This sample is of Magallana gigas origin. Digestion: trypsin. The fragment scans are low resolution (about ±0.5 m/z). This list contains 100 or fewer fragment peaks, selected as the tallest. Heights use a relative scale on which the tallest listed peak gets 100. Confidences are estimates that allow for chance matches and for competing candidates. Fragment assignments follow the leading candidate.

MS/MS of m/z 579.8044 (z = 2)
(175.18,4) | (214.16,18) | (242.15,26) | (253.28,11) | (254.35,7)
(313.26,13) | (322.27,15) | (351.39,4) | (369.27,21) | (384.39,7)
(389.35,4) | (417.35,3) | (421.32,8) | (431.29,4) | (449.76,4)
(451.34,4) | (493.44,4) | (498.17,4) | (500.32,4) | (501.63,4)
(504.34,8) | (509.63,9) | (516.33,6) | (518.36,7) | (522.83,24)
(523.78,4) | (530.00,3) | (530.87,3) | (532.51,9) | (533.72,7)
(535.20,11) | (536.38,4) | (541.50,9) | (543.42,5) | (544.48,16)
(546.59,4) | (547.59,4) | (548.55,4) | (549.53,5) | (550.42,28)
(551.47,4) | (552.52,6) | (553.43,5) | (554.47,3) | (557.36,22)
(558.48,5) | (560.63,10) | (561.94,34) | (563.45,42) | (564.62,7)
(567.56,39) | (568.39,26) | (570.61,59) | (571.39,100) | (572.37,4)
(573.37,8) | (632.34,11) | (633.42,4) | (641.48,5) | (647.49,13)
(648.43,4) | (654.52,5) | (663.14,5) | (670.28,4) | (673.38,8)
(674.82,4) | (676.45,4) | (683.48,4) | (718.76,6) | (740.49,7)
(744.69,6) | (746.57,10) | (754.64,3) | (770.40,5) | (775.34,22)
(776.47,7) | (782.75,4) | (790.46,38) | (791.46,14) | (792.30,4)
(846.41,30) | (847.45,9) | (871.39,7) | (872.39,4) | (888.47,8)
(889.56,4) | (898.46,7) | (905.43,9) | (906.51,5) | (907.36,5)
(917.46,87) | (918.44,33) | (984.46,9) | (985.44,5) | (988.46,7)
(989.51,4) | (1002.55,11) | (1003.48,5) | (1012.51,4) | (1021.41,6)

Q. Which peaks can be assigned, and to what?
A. 175.18 (y1); 369.27 (b3); 570.61 (parent-H2O++); 676.45 (y6); 683.48 (b6); 740.49 (b7); 790.46 (y7); 791.46 (y7 iso1); 871.39 (b8); 872.39 (b8 iso1); 888.47 (y8-NH3); 889.56 (y8-NH3 iso1); 905.43 (y8); 906.51 (y8 iso1); 984.46 (b9); 1002.55 (y9); 1003.48 (y9 iso1)

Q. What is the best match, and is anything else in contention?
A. {"RPDNSIGMIR": "secure, 99%"}

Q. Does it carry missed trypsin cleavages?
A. There are none.